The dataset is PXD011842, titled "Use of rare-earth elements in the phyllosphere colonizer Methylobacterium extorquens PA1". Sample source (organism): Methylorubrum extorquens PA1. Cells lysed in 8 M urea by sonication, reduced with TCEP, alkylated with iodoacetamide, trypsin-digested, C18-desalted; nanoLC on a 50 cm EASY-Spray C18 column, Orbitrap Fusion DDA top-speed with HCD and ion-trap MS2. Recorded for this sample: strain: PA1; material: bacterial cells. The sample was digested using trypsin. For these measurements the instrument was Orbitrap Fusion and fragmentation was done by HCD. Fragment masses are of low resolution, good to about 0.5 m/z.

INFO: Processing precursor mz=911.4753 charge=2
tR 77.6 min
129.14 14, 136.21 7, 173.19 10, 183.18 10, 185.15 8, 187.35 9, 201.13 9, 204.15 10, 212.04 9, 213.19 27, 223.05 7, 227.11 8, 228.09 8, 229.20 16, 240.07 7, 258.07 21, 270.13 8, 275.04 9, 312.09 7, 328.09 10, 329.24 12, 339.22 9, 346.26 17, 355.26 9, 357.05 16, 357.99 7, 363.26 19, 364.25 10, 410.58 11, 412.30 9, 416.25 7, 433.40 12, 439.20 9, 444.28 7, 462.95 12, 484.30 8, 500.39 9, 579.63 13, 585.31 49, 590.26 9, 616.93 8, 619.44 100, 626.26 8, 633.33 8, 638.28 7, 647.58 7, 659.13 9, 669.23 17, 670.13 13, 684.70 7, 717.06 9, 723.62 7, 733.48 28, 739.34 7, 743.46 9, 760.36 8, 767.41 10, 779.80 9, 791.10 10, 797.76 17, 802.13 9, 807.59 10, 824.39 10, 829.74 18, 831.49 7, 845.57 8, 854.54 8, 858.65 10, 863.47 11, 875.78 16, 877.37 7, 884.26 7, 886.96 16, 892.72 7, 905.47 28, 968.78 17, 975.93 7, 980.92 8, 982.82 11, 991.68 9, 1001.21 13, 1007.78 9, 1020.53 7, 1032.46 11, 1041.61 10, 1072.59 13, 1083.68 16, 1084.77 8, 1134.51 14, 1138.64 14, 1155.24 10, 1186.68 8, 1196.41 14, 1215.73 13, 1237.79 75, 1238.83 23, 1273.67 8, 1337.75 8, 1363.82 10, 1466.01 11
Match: VGAEPMPGN(deam)GELPILAAGK
Conf.: confident, 98%
Mass error: +1.0 ppm
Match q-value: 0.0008
Annotation:
a2 or y1-H2O 129.14
y2 204.15
y3 275.04
a4 or y4-NH3 329.24
b4-H2O 339.22
y4 346.26
b4 357.05
b6 585.31
y13^2 619.44
y7 669.23
y15^2 733.48
b8 739.34
b9 854.54
y10 968.78
y11 1083.68
y11 iso1 1084.77
y13 1237.79
y13 iso1 1238.83
b14 1363.82
y15 1466.01